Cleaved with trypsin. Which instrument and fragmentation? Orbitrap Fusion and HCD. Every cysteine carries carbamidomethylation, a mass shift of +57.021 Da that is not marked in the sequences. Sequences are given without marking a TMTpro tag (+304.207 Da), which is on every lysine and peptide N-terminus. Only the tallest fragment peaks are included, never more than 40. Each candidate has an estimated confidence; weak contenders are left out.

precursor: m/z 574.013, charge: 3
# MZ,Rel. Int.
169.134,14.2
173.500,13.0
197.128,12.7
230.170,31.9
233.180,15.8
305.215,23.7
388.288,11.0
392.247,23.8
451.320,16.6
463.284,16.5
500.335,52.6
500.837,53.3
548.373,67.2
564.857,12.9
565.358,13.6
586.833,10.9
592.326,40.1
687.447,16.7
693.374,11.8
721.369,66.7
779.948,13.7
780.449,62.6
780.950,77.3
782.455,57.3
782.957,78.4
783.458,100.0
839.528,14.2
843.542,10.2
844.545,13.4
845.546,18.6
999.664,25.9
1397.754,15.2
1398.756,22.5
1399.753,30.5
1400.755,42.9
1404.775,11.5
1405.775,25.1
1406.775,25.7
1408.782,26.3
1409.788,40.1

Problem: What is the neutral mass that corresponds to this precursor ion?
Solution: 1719.017 Da, where the mass equals 3 times (m/z − 1.00728).

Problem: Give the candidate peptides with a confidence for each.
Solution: SAEEPVVRPK
Probability correct: 99%

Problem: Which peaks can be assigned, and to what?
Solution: whole tag at 305.215, b1 at 392.247, y1 at 451.320, b2 at 463.284, y6²⁺ at 500.335, y6²⁺ isotope at 500.837, y2 at 548.373, y7²⁺ at 564.857, y7²⁺ isotope at 565.358, b8²⁺ at 586.833, b3 at 592.326, y3-NH3 at 687.447, a4 at 693.374, b4 at 721.369, y6 at 999.664

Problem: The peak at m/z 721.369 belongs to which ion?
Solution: Ion: b4. m/z: 721.369. Corresponds to the first 4 residues (SAEE), charge 1+.

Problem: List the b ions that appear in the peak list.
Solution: b1, b2, b3, b4 and b8.